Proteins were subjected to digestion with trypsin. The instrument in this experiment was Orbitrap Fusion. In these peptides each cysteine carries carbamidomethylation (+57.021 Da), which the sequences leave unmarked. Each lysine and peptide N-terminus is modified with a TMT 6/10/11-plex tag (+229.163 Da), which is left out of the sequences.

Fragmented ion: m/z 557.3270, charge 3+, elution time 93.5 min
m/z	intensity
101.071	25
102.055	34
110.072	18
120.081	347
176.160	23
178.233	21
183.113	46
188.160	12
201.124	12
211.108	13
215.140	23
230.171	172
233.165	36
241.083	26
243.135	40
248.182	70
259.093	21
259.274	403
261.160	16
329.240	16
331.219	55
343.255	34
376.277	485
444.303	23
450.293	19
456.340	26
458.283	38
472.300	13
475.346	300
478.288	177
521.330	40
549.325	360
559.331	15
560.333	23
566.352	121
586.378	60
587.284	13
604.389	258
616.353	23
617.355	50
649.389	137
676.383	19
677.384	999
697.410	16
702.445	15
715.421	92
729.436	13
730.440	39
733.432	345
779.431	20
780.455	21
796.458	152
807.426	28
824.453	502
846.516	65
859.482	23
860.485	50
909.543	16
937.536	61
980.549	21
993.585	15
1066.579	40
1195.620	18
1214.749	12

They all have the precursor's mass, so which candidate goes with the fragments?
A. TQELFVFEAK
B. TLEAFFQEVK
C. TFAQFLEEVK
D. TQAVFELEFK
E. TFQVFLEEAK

C fits best. Count the b and y ions that match: 2 for A, 7 for B, 14 for C, 2 for D and 3 for E.

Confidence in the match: fairly high, 90%
Peak assignments: 101.071 imm Q | 102.055 imm E | 120.081 imm F | 215.140 internal LE-CO | 230.171 tag ion | 233.165 internal FL-CO | 241.083 internal EE-H2O | 243.135 internal LE | 259.093 internal EE | 261.160 internal FL | 331.219 b1 | 376.277 y1 | 450.293 a2 | 475.346 y2 | 478.288 b2 | 521.330 a3 | 549.325 b3 | 586.378 y3-H2O | 604.389 y3 | 649.389 a4 | 677.384 b4 | 715.421 y4-H2O | 733.432 y4 | 796.458 a5 | 807.426 b5-NH3 | 824.453 b5 | 846.516 y5 | 909.543 a6 | 937.536 b6 | 993.585 y6 | 1066.579 b7 | 1195.620 b8